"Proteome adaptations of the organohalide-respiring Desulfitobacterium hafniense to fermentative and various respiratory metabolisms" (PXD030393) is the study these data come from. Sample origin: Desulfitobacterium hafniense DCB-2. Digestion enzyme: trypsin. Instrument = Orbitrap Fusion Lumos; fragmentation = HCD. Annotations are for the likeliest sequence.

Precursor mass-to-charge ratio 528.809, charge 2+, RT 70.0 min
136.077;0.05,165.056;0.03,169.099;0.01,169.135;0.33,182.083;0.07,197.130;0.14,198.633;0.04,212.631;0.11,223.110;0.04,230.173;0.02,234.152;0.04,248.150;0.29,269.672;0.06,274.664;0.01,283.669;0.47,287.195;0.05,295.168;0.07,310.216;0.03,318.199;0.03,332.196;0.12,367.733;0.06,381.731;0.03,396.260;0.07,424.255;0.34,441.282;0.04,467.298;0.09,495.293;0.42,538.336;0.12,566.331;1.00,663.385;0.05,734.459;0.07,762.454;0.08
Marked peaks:
m/z 182.083: y1+ +Y
m/z 295.168: y2+ +L
m/z 287.195: b1+ +(+229.16)-G
m/z 424.255: b2+ +H
m/z 495.293: b3+ +A
m/z 566.331: b4+ +A
m/z 283.669: b4++
m/z 663.385: b5+ +P
m/z 332.196: b5++
m/z 762.454: b6+ +V
m/z 381.731: b6++
m/z 274.664: b4-H2O++
m/z 396.260: a2+
m/z 467.298: a3+
m/z 538.336: a4+
m/z 734.459: a6+
m/z 169.099: AP internal
m/z 169.135: PV-CO internal
m/z 197.130: PV internal
m/z 310.216: PVL internal
m/z 136.077: Imm-Y
m/z 230.173: intact tag
Peptide call: (+229.16)-GHAAPVLY
Chance of being right: 0.99
Chemical formula: C47[13C]4H78N11[15N]O12
Explained intensity: 83%
Backbone bonds with an ion: 7 of 7
Protein: Transketolase domain protein (Dhaf_4745, B8FYY8)
Organism: Desulfitobacterium hafniense
Neutral mass: 1055.603 Da
Peptide ends: one end was not made by the enzyme